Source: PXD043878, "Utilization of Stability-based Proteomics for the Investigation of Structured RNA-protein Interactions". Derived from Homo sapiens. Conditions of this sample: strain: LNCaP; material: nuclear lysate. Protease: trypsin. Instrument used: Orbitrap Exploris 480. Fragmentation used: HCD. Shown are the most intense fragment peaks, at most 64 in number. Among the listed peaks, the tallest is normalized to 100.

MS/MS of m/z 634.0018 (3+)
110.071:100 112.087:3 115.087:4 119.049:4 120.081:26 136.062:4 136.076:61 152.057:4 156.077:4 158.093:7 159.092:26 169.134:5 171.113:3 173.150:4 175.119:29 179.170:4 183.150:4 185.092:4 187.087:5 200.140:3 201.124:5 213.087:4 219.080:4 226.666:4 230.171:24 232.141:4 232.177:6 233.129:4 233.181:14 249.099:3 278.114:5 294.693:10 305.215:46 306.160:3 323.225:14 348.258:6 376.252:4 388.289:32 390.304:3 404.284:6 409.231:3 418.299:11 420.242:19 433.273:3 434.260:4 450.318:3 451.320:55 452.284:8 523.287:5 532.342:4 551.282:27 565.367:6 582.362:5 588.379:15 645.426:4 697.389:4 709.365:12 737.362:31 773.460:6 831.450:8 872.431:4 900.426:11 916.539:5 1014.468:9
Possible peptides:
#1 [TMTpro]-DMWYNLGQHK[TMTpro]	99%
PTMs: a TMTpro tag on the N-terminus and a TMTpro tag on K10; Error: -6.4 ppm; Explained intensity: 58%; Bond coverage: 8 of 9; Protein: Dedicator of cytokinesis protein 1 (DOCK1, Q14185); Protein's organism: Homo sapiens
Assigned peaks: 110.071 -> immonium H | 136.076 -> immonium Y | 159.092 -> immonium W | 171.113 -> int(LG) | 278.114 -> int(YN) | 294.693 -> y_2 2+ | 305.215 -> whole tag | 420.242 -> b_1 | 451.320 -> y_1 | 523.287 -> a_2 | 551.282 -> b_2 | 588.379 -> y_2 | 709.365 -> a_3 | 737.362 -> b_3 | 773.460 -> y_4 | 872.431 -> a_4 | 900.426 -> b_4 | 1014.468 -> b_5